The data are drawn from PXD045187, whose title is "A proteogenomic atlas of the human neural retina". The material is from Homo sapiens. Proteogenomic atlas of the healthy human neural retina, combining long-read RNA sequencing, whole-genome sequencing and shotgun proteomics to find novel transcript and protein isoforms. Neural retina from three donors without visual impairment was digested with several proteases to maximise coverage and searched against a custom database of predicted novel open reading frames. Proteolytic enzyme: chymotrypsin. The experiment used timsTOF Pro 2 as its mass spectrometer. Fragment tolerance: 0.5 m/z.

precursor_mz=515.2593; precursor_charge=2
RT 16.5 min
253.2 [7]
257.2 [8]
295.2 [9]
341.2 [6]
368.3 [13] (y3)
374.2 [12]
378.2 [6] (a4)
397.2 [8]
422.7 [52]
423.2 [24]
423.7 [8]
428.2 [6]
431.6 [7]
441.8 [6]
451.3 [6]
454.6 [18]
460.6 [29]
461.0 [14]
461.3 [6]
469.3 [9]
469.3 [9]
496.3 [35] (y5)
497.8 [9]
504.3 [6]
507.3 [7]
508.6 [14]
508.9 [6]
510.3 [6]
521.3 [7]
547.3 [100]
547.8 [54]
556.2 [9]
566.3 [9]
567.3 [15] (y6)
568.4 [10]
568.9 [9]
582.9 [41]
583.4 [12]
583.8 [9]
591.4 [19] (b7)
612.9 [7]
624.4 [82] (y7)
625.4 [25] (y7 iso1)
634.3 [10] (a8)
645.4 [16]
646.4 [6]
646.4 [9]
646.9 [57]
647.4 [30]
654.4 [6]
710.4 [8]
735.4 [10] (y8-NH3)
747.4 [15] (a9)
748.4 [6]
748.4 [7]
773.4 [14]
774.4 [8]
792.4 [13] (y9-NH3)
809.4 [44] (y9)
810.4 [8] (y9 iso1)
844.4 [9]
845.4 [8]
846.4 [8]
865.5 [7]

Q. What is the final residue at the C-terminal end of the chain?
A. It is histidine (H).

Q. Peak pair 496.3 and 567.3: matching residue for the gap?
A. The interval measures 71.0 and matches alanine (A), residue mass 71.0.

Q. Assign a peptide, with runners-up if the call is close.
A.
1. GYGQGAGALVH 0.95

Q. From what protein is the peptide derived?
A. Cysteine and glycine-rich protein 2 (CSRP2, Q16527), residues 181 to 191.

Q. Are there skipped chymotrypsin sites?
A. Missed cleavages: 2; C-terminal to Y2 and L9.

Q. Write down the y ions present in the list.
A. y3, y5, y6, y7 and y9.

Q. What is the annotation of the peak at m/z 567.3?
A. For m/z 567.3, the assignment is y6: the last 6 residues (AGALVH), charge 1+.